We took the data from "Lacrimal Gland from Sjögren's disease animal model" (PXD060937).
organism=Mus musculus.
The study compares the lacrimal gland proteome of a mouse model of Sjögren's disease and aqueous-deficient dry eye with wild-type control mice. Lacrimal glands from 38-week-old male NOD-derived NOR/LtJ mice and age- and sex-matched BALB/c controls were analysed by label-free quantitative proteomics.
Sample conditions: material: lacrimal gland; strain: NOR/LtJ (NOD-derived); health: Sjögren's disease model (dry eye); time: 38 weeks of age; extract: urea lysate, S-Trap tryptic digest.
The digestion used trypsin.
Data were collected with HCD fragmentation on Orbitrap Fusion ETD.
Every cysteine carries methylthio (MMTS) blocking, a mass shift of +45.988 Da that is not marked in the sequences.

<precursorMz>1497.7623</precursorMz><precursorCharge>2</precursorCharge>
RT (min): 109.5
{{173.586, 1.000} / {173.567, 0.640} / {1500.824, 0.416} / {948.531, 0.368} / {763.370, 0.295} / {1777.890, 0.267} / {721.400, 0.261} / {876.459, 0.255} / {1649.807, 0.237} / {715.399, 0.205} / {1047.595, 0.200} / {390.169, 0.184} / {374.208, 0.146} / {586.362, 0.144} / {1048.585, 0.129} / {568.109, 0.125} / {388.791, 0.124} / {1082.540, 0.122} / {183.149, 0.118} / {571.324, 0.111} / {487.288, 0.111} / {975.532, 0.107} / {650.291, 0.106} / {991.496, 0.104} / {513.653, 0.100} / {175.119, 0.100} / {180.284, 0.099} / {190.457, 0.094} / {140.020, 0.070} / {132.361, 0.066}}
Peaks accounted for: {"175.119": "y1+", "374.208": "int(PIY)", "390.169": "b3+", "487.288": "int(PIYL)", "586.362": "int(PIYLV)", "715.399": "int(PIYLVE)", "721.400": "y6+", "763.370": "b6+", "876.459": "b7+", "948.531": "y9+", "975.532": "b8+", "1047.595": "y10+", "1500.824": "y14+", "1649.807": "y15+", "1777.890": "y16+"}
Interpretation: LM[+15.9949]EPIYLVEIQCPEQVVGGIYGVLNR
ID confidence: 90%
Modifications: oxidation on M2; Formula: C134H216N32O39S3; Calculated mass: 2993.5065 Da; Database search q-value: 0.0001; Observed mass: 2993.510 Da; Residues whose order the peaks leave open: L1-E3, P4-Y6, E9-I10, P13-V16, G18-I20, Y21-N25